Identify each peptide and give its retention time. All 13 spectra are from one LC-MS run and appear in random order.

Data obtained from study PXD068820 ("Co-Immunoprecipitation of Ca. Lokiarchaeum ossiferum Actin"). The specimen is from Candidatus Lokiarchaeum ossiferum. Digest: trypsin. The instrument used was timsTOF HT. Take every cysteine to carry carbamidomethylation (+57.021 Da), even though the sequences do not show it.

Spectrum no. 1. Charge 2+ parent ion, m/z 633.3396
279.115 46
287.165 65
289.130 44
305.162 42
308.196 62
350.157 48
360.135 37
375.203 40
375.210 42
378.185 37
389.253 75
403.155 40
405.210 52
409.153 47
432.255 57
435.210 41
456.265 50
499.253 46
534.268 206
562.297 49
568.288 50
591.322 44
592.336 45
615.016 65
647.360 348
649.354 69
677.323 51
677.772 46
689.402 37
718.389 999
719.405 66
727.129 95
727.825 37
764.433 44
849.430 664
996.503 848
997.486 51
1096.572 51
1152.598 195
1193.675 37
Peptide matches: {"IGVFMALEVMR": "99%"}
What each peak is: 279.115 -> internal FM | 289.130 -> y2-NH3 | 378.185 -> internal VFM | 534.268 -> y4 | 568.288 -> y10-NH3++ | 647.360 -> y5 | 718.389 -> y6 | 849.430 -> y7 | 996.503 -> y8 | 1152.598 -> y10
Retention time: 61.3 min

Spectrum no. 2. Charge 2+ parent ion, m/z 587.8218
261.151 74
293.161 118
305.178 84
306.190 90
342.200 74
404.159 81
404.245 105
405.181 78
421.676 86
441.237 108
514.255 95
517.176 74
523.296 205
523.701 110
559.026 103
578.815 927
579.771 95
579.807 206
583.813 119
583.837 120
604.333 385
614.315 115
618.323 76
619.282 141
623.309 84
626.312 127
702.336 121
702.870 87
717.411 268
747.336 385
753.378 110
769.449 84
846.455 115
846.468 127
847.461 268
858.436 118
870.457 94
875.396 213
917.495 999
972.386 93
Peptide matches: {"EKAELEAVASK": "98%"}
What each peak is: 305.178 -> y3 | 404.245 -> y4 | 523.296 -> y10++ | 578.815 -> precursor-H2O++ | 604.333 -> y6 | 717.411 -> y7 | 753.378 -> b7-H2O | 846.455 -> y8 | 870.457 -> b8 | 917.495 -> y9
Retention time: 21.8 min

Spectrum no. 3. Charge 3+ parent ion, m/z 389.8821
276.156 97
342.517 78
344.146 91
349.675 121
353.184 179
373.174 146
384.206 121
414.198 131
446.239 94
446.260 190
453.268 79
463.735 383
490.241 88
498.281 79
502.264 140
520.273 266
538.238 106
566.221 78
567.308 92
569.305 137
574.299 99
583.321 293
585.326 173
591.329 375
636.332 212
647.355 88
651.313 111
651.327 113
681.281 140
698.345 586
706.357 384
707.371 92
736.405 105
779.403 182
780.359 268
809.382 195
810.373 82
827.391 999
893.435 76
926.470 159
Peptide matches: {"KLVEDHGIEK": "99%"}
What each peak is: 276.156 -> y2 | 344.146 -> internal VED | 349.675 -> y6++ | 353.184 -> b6-NH3++ | 384.206 -> precursor-NH3+++ | 414.198 -> y7++ | 446.260 -> y4 | 453.268 -> b4-NH3 | 463.735 -> y8++ | 502.264 -> b9-H2O++ | 520.273 -> y9++ | 567.308 -> b5-H2O | 583.321 -> y5 | 585.326 -> b5 | 698.345 -> y6 | 779.403 -> b7 | 809.382 -> y7-H2O | 810.373 -> y7-NH3 | 827.391 -> y7 | 926.470 -> y8
Retention time: 17.4 min

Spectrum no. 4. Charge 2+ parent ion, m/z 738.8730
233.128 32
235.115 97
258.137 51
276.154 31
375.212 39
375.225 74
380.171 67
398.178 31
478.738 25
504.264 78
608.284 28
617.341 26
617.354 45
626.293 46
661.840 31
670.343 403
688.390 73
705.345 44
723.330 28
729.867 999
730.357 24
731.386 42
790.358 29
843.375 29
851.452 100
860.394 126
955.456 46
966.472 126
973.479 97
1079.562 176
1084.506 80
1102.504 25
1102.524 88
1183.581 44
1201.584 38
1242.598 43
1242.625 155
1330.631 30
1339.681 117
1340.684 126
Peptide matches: {"HPYLDYALEVEK": "99%"}
What each peak is: 235.115 -> b2 | 276.154 -> y2 | 375.225 -> y3 | 380.171 -> b3-H2O | 398.178 -> b3 | 504.264 -> y4 | 608.284 -> b5-H2O | 617.354 -> y5 | 626.293 -> b5 | 661.840 -> y11-NH3++ | 670.343 -> y11++ | 688.390 -> y6 | 723.330 -> internal PYLDYA | 729.867 -> precursor-H2O++ | 730.357 -> precursor-NH3++ | 851.452 -> y7 | 860.394 -> b7 | 955.456 -> b8-H2O | 966.472 -> y8 | 973.479 -> b8 | 1079.562 -> y9 | 1084.506 -> b9-H2O | 1102.524 -> b9 | 1183.581 -> b10-H2O | 1201.584 -> b10 | 1242.625 -> y10 | 1330.631 -> b11 | 1339.681 -> y11 | 1340.684 -> y11 13C
Retention time: 40.6 min

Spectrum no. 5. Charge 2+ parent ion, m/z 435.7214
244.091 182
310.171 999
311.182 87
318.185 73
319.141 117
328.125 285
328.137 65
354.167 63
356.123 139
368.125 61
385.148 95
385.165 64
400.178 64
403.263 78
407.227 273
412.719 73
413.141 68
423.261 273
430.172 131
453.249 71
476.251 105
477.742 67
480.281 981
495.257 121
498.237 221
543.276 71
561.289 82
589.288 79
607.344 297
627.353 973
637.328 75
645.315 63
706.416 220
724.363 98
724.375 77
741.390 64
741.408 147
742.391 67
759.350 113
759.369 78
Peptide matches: {"ENFGIYK": "95%"}
What each peak is: 244.091 -> b2 | 310.171 -> y2 | 319.141 -> internal NFG | 423.261 -> y3 | 430.172 -> b4-H2O | 480.281 -> y4 | 627.353 -> y5 | 724.363 -> y6-NH3 | 741.390 -> y6
Retention time: 31.2 min

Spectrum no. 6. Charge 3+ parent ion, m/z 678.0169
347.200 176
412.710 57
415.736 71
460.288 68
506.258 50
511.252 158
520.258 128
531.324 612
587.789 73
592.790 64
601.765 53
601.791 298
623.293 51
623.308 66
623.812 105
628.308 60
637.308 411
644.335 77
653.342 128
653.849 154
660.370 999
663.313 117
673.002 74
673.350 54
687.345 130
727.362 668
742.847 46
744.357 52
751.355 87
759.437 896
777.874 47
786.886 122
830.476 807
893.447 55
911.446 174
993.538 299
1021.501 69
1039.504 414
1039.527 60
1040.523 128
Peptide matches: {"KPSDLGEPSQYAVEALATR": "99%"}
What each peak is: 347.200 -> y3 | 412.710 -> b8++ | 415.736 -> y8++ | 460.288 -> y4 | 511.252 -> b10-H2O++ | 520.258 -> b10++ | 531.324 -> y5 | 592.790 -> b11-H2O++ | 601.791 -> b11++ | 628.308 -> b12-H2O++ | 637.308 -> b12++ | 644.335 -> y12-H2O++ | 653.342 -> y12++ | 653.849 -> y12++ 13C | 660.370 -> y6 | 727.362 -> b7 | 742.847 -> b14-NH3++ | 751.355 -> b14++ | 759.437 -> y7 | 777.874 -> b15-H2O++ | 786.886 -> b15++ | 830.476 -> y8 | 893.447 -> b9-H2O | 911.446 -> b9 | 993.538 -> y9 | 1021.501 -> b10-H2O | 1039.504 -> b10
Retention time: 44.1 min

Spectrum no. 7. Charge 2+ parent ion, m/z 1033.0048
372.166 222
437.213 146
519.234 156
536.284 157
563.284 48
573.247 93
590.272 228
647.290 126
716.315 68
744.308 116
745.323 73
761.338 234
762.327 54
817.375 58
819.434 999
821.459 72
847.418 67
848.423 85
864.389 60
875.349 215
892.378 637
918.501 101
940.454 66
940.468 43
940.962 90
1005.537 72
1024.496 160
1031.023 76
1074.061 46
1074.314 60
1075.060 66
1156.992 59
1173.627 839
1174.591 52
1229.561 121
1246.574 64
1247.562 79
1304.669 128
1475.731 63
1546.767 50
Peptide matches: {"NAWFAGNMPASVPSVVFDR": "99%"}
What each peak is: 372.166 -> b3 | 437.213 -> y3 | 519.234 -> b4 | 536.284 -> y4 | 573.247 -> b5-NH3 | 590.272 -> b5 | 647.290 -> b6 | 744.308 -> b7-NH3 | 761.338 -> b7 | 819.434 -> y7 | 847.418 -> y16++ | 875.349 -> b8-NH3 | 892.378 -> b8 | 918.501 -> y8 | 940.468 -> y17++ | 940.962 -> y17++ 13C | 1005.537 -> y9 | 1024.496 -> precursor-NH3++ | 1173.627 -> y11 | 1246.574 -> b12 | 1304.669 -> y12 | 1475.731 -> y14 | 1546.767 -> y15
Retention time: 60.3 min

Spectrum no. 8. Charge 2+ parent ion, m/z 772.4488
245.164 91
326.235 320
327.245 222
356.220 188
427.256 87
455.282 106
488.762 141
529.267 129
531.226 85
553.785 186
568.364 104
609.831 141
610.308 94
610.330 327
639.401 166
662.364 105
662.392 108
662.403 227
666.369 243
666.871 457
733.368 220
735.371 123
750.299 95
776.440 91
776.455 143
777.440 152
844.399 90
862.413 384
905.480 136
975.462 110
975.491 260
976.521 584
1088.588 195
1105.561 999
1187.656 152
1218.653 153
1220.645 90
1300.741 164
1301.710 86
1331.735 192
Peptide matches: {"IVLLEAENPAHIPK": "99%"}
What each peak is: 356.220 -> internal LLE | 427.256 -> internal LLEA | 488.762 -> y9++ | 568.364 -> b5 | 609.831 -> y11++ | 639.401 -> b6 | 662.403 -> y6 | 666.369 -> y12++ | 776.440 -> y7 | 905.480 -> y8 | 976.521 -> y9 | 1105.561 -> y10 | 1187.656 -> b11 | 1218.653 -> y11 | 1300.741 -> b12 | 1331.735 -> y12
Retention time: 42.2 min

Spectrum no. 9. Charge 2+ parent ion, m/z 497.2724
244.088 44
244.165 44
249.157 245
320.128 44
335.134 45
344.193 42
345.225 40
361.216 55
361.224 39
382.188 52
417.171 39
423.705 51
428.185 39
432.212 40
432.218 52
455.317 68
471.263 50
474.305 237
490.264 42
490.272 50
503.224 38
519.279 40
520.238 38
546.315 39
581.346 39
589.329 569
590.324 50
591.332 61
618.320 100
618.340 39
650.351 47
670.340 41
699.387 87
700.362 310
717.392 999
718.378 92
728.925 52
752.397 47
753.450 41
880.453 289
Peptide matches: {"LYQDLSRV": "99%"}
What each peak is: 249.157 -> a2 | 344.193 -> y3-NH3 | 361.216 -> y3 | 432.218 -> y7-NH3++ | 474.305 -> y4 | 520.238 -> b4 | 589.329 -> y5 | 699.387 -> y6-H2O | 700.362 -> y6-NH3 | 717.392 -> y6 | 880.453 -> y7
Retention time: 33.1 min

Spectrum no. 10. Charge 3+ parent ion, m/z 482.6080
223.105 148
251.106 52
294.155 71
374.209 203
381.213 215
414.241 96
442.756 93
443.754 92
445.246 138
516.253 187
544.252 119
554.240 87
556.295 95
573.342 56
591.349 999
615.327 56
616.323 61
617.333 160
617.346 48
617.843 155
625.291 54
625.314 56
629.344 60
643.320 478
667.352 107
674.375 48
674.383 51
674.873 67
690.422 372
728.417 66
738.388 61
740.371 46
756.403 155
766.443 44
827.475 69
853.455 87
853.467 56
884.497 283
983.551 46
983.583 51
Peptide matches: {"VLSYVGHVPLYAK": "99%"}
What each peak is: 294.155 -> internal VGH | 374.209 -> internal PLY | 381.213 -> y3 | 414.241 -> y7++ | 442.756 -> y8++ | 445.246 -> b4-H2O | 591.349 -> y5 | 617.333 -> y11++ | 690.422 -> y6 | 738.388 -> b7-H2O | 756.403 -> b7 | 827.475 -> y7 | 884.497 -> y8
Retention time: 40.5 min

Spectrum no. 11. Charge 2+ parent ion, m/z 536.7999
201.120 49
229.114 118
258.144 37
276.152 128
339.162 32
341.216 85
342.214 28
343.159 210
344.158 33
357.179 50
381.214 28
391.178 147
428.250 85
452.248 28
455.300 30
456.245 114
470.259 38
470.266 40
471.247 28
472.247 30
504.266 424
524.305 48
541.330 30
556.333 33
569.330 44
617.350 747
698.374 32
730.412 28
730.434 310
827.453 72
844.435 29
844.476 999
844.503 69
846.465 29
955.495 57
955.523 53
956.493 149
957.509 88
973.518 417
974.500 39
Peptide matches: {"VENILLDEK": "99%"}
What each peak is: 201.120 -> a2 | 229.114 -> b2 | 258.144 -> y2-H2O | 276.152 -> y2 | 341.216 -> internal NIL | 343.159 -> b3 | 357.179 -> internal ENI | 391.178 -> y3 | 428.250 -> a4 | 456.245 -> b4 | 470.259 -> internal ENIL | 471.247 -> internal LLDE | 504.266 -> y4 | 541.330 -> a5 | 569.330 -> b5 | 617.350 -> y5 | 730.434 -> y6 | 827.453 -> y7-NH3 | 844.476 -> y7 | 956.493 -> y8-NH3 | 973.518 -> y8
Retention time: 37.2 min

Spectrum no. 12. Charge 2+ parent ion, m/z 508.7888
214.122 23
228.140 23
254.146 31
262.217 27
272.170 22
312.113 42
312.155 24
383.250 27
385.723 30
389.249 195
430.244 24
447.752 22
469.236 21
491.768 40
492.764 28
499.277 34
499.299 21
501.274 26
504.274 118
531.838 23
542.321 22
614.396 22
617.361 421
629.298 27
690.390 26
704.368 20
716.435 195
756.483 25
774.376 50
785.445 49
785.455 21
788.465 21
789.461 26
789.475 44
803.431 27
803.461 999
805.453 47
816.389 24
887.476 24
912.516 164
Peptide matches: {"NVSVIDTLR": "99%"}
What each peak is: 214.122 -> b2 | 389.249 -> y3 | 504.274 -> y4 | 617.361 -> y5 | 716.435 -> y6 | 785.455 -> y7-H2O | 803.461 -> y7
Retention time: 38.1 min

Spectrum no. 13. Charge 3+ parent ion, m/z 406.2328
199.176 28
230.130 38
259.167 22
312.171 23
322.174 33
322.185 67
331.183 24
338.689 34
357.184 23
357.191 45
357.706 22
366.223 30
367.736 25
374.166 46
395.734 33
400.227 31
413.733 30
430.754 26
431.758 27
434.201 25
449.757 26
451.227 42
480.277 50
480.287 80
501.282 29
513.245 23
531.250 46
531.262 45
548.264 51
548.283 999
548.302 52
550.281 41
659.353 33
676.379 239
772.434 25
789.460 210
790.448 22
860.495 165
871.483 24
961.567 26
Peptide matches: {"AWVALKPEFR": "99%"}
What each peak is: 230.130 -> a2 | 322.185 -> y2 | 338.689 -> y5++ | 357.191 -> b3 | 400.227 -> precursor-H2O+++ | 430.754 -> y7++ | 434.201 -> y3-NH3 | 451.227 -> y3 | 480.287 -> y8++ | 531.250 -> y4-NH3 | 548.283 -> y4 | 659.353 -> y5-NH3 | 676.379 -> y5 | 772.434 -> y6-NH3 | 789.460 -> y6 | 860.495 -> y7
Retention time: 41.9 min